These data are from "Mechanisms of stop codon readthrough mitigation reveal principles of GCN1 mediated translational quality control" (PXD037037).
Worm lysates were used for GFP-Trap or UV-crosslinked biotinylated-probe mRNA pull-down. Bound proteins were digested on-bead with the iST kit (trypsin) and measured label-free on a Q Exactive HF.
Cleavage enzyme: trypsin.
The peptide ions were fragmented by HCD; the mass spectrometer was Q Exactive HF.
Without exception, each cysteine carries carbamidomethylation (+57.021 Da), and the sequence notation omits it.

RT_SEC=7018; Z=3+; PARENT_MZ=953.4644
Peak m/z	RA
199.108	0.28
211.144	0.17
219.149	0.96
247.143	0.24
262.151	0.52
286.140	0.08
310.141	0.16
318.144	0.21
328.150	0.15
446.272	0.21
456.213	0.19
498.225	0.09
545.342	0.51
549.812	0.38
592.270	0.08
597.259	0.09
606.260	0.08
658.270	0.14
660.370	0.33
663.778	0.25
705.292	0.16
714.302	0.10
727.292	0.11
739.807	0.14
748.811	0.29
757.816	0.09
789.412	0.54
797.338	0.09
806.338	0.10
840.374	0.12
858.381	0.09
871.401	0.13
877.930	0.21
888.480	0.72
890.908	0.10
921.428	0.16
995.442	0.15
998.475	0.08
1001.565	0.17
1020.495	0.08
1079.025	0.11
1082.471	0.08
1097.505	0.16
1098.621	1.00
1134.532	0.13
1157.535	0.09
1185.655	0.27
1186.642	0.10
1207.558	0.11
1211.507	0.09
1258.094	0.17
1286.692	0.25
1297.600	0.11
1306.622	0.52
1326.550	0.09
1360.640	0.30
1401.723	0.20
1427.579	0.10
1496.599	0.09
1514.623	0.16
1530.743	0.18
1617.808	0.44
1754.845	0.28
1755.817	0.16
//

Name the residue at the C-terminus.
Arginine, symbol R.

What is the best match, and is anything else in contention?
{"FVPTEQSDSIHSEDTSPIVEDVAISR": "secure"}

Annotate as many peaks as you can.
{"1098.621": "y(10)+", "219.149": "a(2)+", "888.480": "y(8)+", "789.412": "y(7)+", "1306.622": "y(24)++", "262.151": "y(2)+", "545.342": "y(5)+", "1617.808": "y(15)+", "549.812": "y(10)++", "660.370": "y(6)+", "199.108": "internal PT", "1754.845": "y(16)+", "1185.655": "y(11)+", "1286.692": "y(12)+", "247.143": "b(2)+", "877.930": "y(16)++", "446.272": "y(4)+", "1401.723": "y(13)+", "456.213": "internal PTEQ", "1530.743": "y(14)+", "1001.565": "y(9)+", "1258.094": "y(23)++", "211.144": "internal PI", "310.141": "internal PTE-H2O", "328.150": "internal PTE", "658.270": "internal PTEQSD", "1134.532": "y(21)-NH3++", "1297.600": "y(24)-H2O++", "1079.025": "y(20)++", "1207.558": "y(22)++", "1157.535": "b(21)++", "286.140": "internal TSP"}